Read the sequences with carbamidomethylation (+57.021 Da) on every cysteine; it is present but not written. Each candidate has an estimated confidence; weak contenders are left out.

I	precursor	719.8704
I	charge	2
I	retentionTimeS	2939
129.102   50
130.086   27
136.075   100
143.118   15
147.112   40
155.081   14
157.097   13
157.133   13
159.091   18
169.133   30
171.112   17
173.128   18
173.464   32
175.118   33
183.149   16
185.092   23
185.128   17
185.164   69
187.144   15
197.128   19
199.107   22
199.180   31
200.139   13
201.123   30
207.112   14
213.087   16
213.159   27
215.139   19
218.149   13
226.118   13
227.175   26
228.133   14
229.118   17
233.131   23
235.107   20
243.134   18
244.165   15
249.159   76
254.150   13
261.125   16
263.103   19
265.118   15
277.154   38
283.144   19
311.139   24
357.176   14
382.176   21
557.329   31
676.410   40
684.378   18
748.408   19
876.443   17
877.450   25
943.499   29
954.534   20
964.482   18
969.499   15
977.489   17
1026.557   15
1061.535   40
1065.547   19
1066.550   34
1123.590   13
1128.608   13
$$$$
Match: LYTPSEAAANFVR [very strong, 99%]
Elemental formula: C65H99N17O20
Explained intensity: 22%
Cleavages seen: 6 of 12
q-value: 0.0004
Precursor neutral mass: 1437.726 Da
Order not shown by the fragments: L1-Y2, A7-V12
Interpreted peaks: imm(Y) (136.075); a2 (249.159); y10 (1061.535); b2 (277.154); y1 (175.118); y8 (877.450); y7 (748.408); y9 (964.482)

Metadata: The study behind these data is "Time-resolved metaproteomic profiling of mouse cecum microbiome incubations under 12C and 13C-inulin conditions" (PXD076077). Proteins were digested with trypsin. MS/MS on Orbitrap Fusion, fragmentation by HCD.